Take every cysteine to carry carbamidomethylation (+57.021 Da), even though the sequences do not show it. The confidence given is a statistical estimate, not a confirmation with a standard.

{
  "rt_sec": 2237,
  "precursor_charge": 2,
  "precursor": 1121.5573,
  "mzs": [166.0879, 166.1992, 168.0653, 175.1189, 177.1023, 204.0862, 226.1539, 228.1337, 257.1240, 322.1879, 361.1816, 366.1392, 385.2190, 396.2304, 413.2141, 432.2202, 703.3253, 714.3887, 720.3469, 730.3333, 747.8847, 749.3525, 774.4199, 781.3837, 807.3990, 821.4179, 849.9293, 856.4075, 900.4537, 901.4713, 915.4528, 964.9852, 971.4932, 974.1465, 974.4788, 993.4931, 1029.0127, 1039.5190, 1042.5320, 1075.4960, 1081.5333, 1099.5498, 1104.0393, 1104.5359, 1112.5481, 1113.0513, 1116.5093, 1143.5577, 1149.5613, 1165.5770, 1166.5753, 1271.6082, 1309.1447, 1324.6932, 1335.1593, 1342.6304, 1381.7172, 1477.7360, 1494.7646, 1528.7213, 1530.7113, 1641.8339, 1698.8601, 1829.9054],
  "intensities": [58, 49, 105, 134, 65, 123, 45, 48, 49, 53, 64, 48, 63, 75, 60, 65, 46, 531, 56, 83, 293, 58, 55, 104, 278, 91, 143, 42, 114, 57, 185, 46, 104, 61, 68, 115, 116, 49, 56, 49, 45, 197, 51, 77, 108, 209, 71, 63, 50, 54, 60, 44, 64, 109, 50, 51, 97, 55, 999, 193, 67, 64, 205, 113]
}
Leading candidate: GQAGVMGFP(ox)GPKGAAGEPGKAGER (99%)
Formula: C95H152N30O31S | Precursor error: +1.8 ppm | Bonds covered: 17 of 23 | Protein's organism: Homo sapiens | Order not fixed by the main ion series: G1-Q2, P11-K12, G16-E17, P18-K20, G22-E23
What each peak is: y1 (175.1189), int PK (226.1539), int AGV (228.1337), b3 (257.1240), y3 (361.1816), a5 (385.2190), b5 (413.2141), y4 (432.2202), y7 (714.3887), b8-18 (730.3333), y16(2+) (747.8847), y17(2+) (821.4179), y18(2+) (849.9293), y9 (900.4537), y19(2+) (915.4528), y20(2+) (964.9852), y10 (971.4932), y21(2+) (993.4931), y22(2+) (1029.0127), y11 (1042.5320), y12-18 (1081.5333), y12 (1099.5498), p-18(2+) (1112.5481), p-17(2+) (1113.0513), b12 (1143.5577), b14 (1271.6082), y14 (1324.6932), y15 (1381.7172), y16-17 (1477.7360), y16 (1494.7646), b17 (1528.7213), y17 (1641.8339), y18 (1698.8601), y19 (1829.9054)

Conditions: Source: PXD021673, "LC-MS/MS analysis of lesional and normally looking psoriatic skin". The sample was obtained from Homo sapiens. Experimental condition: material: healthy skin; clinical group: healthy volunteer. Digest: trypsin. The mass spectrometer used was Q Exactive, with HCD as the fragmentation method.